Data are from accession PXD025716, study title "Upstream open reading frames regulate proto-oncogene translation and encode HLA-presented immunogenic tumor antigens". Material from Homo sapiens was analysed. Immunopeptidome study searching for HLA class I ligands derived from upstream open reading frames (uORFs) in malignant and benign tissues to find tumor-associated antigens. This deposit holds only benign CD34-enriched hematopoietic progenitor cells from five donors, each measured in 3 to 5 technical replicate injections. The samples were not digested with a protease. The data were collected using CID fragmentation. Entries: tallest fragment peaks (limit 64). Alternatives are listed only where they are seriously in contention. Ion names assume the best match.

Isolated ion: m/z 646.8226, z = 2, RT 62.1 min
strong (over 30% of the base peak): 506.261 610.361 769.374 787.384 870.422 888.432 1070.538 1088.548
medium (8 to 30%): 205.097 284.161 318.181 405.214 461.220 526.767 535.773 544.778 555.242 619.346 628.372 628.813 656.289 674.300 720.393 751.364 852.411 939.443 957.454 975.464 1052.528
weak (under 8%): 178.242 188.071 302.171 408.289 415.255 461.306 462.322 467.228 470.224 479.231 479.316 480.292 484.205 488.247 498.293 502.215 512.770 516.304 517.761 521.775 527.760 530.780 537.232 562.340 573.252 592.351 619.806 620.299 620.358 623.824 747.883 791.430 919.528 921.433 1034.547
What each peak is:
y1: 205.097
y2: 318.181
y3: 405.214
y4: 506.261
y5: 619.346
y6: 720.393
y7: 791.430
y8: 919.528
y9: 1034.547
b4: 502.215
b5: 573.252
b6: 674.300
b7: 787.384
b8: 888.432
b9: 975.464
b10: 1088.548
b10 2+: 544.778
y4-H2O: 488.247
b4-H2O: 484.205
b5-H2O: 555.242
b6-H2O: 656.289
b7-H2O: 769.374
b8-H2O: 870.422
b9-H2O: 957.454
b9-H2O 2+: 479.231
b10-H2O: 1070.538
b10-H2O 2+: 535.773
internal ITS-H2O: 284.161
internal ITS: 302.171
internal ITSL: 415.255
Call: EEDKATITSLW
Confidence: 0.99
Elemental formula: C57H89N13O21
Matched intensity: 75%
Cleavages seen: 9 of 10
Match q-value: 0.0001
Neutral mass: 1291.631 Da
Residues whose order the peaks leave open: none